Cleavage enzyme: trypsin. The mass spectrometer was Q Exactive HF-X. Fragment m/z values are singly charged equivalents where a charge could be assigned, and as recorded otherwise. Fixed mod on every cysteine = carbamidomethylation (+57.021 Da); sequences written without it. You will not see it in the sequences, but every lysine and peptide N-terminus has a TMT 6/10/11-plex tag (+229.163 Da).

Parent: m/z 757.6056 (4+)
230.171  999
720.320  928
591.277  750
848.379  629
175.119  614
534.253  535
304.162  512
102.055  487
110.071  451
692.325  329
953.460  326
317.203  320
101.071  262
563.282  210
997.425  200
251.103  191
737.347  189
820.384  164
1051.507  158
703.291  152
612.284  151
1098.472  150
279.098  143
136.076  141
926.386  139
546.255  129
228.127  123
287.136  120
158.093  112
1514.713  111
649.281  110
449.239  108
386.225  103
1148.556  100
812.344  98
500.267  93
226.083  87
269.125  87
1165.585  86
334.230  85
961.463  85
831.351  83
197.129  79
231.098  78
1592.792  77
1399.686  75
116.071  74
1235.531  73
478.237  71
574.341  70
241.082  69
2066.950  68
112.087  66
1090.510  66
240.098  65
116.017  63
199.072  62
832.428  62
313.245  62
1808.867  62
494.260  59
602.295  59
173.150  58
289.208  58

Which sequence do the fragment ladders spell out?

At charge 4+, a precursor m/z of 757.6056 gives a neutral mass of 3026.393 Da.

y fragments, read from the C-terminus, starting with one water and one proton (19.018):
y1 175.119: +156.101 = R
y2 304.162: +129.043 = E
y4 534.253: +230.091 = a gap that may be E + T, or M + V (this step gives no order)
y5 649.281: +115.028 = D
y6 812.344: +163.063 = Y
y7 926.386: +114.042 = N
y8 997.425: +71.039 = A
y9 1098.472: +101.047 = T
y10 1235.531: +137.059 = H
y11 1592.792: +357.261 = K(+229.16)
y13 1808.867: +216.075 = a gap that may be D + T, or E + S (this step gives no order)
y15 2066.950: +258.083 = maybe E + E
Gap from the last y ion to MH+: 960.45 = a gap of unknown composition

Start at 1.007 (a proton) and follow the b series from the N-terminus:
b1 317.203: +316.196 = S with the terminal +229.16
b3 591.277: +274.074 = a gap that may be C(+57.02) + N (this step gives no order)
b4 720.320: +129.043 = E
b5 848.379: +128.059 = Q
b6 961.463: +113.084 = L/I
b7 1090.510: +129.047 = E

The complement of y 1808.867 lies 129.03 from b 1090.510: E

These steps get as far as S(274.074 Da)EQLEE(216.075 Da)KHTANYD(230.091 Da)ER, leaving the gaps open. Each L may be isoleucine.

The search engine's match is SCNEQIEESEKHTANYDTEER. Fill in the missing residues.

274.074: C[Carbamidomethyl]N, 274.074 by calculation
216.075: SE, 216.075 by calculation
230.091: TE, 230.090 by calculation
The whole peptide comes to 3026.393 Da, against 3026.393 measured.

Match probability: 99%
Assigned peaks:
  175.119 y(1)
  304.162 y(2)
  534.253 y(4)
  649.281 y(5)
  812.344 y(6)
  926.386 y(7)
  997.425 y(8)
  1098.472 y(9)
  1235.531 y(10)
  1592.792 y(11)
  1808.867 y(13)
  2066.950 y(15)
  317.203 b(1)
  591.277 b(3)
  720.320 b(4)
  848.379 b(5)
  961.463 b(6)
  1090.510 b(7)
  158.093 y(1)-NH3
  287.136 y(2)-NH3
  703.291 b(4)-NH3
  831.351 b(5)-NH3
  289.208 a(1)
  449.239 a(2)
  563.282 a(3)
  692.325 a(4)
  820.384 a(5)
  231.098 TE internal
  251.103 YD-CO internal
  279.098 YD internal
  574.341 SEK internal
  101.071 immonium Q
  102.055 immonium E
  110.071 immonium H
  112.087 immonium R-NH3
  136.076 immonium Y
  230.171 tag ion